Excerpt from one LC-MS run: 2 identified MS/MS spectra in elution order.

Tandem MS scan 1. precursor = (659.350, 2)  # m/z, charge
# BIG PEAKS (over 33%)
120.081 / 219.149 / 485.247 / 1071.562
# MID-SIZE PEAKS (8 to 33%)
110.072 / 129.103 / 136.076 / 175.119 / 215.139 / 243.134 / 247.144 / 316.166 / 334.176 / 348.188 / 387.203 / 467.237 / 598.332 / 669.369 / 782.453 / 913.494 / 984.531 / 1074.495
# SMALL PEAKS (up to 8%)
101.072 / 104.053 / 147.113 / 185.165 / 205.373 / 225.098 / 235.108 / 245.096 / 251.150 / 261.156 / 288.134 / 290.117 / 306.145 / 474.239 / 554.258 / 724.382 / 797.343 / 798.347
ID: VFSAMLAIHSNK
Match confidence: high
Other possibilities: -
What each peak is: imm(M) (104.053), imm(H) (110.072), imm(F) (120.081), y1-H2O (129.103), y1 (147.113), a2 (219.149), int HS (225.098), int FS (235.108), b2 (247.144), int IH (251.150), y2 (261.156), int FSA-H2O (288.134), int SAM (290.117), int FSA (306.145), b3-H2O (316.166), b3 (334.176), y3 (348.188), b4-H2O (387.203), y4-H2O (467.237), y4 (485.247), y5 (598.332), y6 (669.369), y7 (782.453), y8 (913.494), y9 (984.531), y10 (1071.562)

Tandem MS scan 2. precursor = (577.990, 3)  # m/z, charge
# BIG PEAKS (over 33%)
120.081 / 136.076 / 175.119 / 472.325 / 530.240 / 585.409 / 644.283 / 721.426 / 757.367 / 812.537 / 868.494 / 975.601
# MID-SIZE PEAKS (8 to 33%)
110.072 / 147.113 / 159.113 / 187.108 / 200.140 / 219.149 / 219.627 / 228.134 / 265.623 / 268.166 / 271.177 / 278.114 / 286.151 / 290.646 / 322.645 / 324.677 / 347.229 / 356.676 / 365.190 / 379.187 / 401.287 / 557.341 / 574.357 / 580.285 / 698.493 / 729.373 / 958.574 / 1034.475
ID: REPM[Oxidation]NIYNLIAIIR
Match confidence: very high
Other possibilities: -
What each peak is: imm(Y) (136.076), y1 (175.119), int NI-CO (200.140), int NI (228.134), b4++ (265.623), y2-NH3 (271.177), int YN (278.114), b2 (286.151), b5++ (322.645), b3-H2O (365.190), b6++ (379.187), y3 (401.287), y4 (472.325), b4 (530.240), b5-CH4SO (580.285), y5 (585.409), b5 (644.283), y6 (698.493), a6 (729.373), b6 (757.367), y7 (812.537), y8-NH3 (958.574), y8 (975.601), b8 (1034.475)

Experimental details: organism=Homo sapiens. The protein sample was treated with trypsin for digestion. Peptide fragmentation: HCD.